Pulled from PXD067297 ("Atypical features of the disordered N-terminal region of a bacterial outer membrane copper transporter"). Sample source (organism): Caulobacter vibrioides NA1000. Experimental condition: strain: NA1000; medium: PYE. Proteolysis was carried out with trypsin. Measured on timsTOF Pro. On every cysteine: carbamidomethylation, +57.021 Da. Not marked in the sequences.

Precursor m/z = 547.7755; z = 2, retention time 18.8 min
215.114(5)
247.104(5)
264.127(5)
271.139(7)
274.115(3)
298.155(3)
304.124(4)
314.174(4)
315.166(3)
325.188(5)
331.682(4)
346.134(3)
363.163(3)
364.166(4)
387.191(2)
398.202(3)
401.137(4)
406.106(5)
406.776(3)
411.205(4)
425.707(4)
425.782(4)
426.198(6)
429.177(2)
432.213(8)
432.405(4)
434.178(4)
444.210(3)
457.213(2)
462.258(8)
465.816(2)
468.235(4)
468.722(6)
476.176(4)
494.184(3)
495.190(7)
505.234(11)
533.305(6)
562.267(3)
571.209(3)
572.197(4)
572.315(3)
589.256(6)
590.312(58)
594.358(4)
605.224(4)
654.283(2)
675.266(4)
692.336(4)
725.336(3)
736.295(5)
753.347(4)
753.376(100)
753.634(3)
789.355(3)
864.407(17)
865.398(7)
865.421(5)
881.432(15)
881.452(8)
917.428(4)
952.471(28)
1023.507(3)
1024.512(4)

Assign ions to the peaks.
462.258 is y4 | 590.312 is y6 +GA | 753.376 is y7 +Y | 881.432 is y8 +Q | 952.471 is y9 +A | 1023.507 is y10 +A | 505.234 is b5 | 864.407 is y8-NH3 | 432.213 is y8-H2O^2 | 271.139 is int. AAQ | 363.163 is int. AQY | 1024.512 is y10+i

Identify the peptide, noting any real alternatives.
{"AAAQYGADSIK": "99%"}

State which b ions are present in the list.
b5.

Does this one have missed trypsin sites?
None.

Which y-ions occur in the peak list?
y4, y6, y7, y8, y9 and y10.

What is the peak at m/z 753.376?
Ion: y7. m/z: 753.376. Corresponds to the last 7 residues (YGADSIK), charge 1+.